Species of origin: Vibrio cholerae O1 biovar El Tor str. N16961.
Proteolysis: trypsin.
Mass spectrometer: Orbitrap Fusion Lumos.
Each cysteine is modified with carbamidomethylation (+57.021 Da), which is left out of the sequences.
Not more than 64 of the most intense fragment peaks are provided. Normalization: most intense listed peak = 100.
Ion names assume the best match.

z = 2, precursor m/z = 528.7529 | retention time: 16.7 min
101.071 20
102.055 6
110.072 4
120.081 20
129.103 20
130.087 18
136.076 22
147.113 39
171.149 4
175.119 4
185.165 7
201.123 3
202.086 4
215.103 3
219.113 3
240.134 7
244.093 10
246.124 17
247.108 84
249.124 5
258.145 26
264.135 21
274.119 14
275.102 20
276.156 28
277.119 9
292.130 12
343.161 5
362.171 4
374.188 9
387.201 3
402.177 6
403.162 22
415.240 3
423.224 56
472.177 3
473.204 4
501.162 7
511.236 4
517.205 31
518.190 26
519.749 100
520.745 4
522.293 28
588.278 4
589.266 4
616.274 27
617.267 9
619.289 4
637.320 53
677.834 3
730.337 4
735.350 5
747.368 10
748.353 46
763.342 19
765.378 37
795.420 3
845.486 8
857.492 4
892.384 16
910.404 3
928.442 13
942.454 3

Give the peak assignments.
y1 +K (147.113), y2 +E (276.156), y3 +F (423.224), y4 +V (522.293), y5 +D (637.320), y6 +Q (765.378), y7 +Y (928.442), b2 +QY (292.130), b7 (910.404), y1-H2O (129.103), y1-NH3 (130.087), y2-H2O (258.145), y6-H2O (747.368), y6-NH3 (748.353), y6-H2O²⁺ (374.188), b2-H2O (274.119), b2-NH3 (275.102), b3-H2O (402.177), b3-NH3 (403.162), b4-H2O (517.205), b4-NH3 (518.190), b5-H2O (616.274), b6-H2O (763.342), b7-H2O (892.384), a1 (101.071), a2 (264.135), prec-H2O²⁺ (519.749), DV internal (215.103), QD internal (244.093), FE-CO internal (249.124), FE internal (277.119), QDV internal (343.161), DVF internal (362.171), E immonium (102.055), F immonium (120.081), Y immonium (136.076)

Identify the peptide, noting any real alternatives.
QYQDVFEK
P(correct): 0.99